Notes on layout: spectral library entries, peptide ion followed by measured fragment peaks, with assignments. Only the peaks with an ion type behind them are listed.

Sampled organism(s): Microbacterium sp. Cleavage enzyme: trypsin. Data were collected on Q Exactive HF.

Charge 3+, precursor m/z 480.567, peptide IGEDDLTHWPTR
102.055 ... 99 <Imm-E>
110.071 ... 64 <Imm-H>
158.092 ... 16 <y1-NH3>
159.092 ... 43 <Imm-W>
171.112 ... 17 <b2>
175.119 ... 100 <y1>
300.157 ... 11 <b3>
373.218 ... 93 <y3>
559.299 ... 72 <y4>
696.357 ... 46 <y5>
797.409 ... 35 <y6>
Probability: 99%